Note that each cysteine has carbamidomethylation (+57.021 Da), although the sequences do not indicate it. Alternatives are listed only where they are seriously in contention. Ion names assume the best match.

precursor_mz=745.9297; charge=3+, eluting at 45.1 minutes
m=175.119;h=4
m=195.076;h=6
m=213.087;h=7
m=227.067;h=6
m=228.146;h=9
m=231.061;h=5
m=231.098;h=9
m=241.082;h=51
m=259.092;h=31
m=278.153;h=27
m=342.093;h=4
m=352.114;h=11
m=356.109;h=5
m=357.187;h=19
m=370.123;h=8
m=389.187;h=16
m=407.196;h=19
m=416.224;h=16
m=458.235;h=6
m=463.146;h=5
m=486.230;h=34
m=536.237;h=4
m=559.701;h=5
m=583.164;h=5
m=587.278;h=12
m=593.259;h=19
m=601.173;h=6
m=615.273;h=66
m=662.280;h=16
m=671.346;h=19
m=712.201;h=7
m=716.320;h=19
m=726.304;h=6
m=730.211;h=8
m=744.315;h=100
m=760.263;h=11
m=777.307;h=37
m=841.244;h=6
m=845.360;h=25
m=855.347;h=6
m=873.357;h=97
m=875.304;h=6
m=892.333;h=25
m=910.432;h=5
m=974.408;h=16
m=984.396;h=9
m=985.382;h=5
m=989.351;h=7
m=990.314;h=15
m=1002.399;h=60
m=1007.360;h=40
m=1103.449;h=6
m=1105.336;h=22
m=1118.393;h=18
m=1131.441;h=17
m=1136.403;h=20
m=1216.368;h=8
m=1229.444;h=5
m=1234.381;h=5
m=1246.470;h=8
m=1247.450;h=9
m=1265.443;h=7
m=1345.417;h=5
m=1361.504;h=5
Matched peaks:
228.146,b(2)
231.061,int DD
231.098,int EE-CO
241.082,int EE-H2O
259.092,int EE
278.153,y(2)
357.187,b(3)
389.187,y(3)-H2O
407.196,y(3)
458.235,a(4)
486.230,b(4)
536.237,y(4)
587.278,a(5)
593.259,y(5)
615.273,b(5)
662.280,y(6)-H3PO4
716.320,a(6)
726.304,b(6)-H2O
744.315,b(6)
760.263,y(6)
777.307,y(7)-H3PO4
845.360,a(7)
855.347,b(7)-H2O
873.357,b(7)
892.333,y(8)-H3PO4
974.408,a(8)
984.396,b(8)-H2O
985.382,b(8)-NH3
990.314,y(8)
1002.399,b(8)
1007.360,y(9)-H3PO4
1103.449,a(9)
1105.336,y(9)
1118.393,precursor(2+)
1131.441,b(9)
1136.403,y(10)-H3PO4
1216.368,y(10)-H2O
1229.444,b(10)-NH3
1234.381,y(10)
1246.470,b(10)
1265.443,y(11)-H3PO4
1345.417,y(11)-H2O
1361.504,b(11)
Suggested sequence: RAEEEEEEEDDDS(+79.97)GEEMK - 99%
Modifications: phosphorylation on S13 | Share of listed intensity explained: 86% | Precursor neutral mass: 2234.767 Da

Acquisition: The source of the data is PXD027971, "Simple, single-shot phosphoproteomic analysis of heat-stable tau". The study's record names Macaca mulatta and Rattus norvegicus. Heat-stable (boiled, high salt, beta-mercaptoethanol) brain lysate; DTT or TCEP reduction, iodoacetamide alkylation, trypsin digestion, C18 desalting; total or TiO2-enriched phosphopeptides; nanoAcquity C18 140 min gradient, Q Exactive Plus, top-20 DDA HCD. Sample conditions: material: dorsolateral prefrontal cortex; time: 25.3 years of age; age group: aged; extract: heat-stable fraction, TiO2 phosphopeptide enrichment. The protein sample was treated with trypsin for digestion.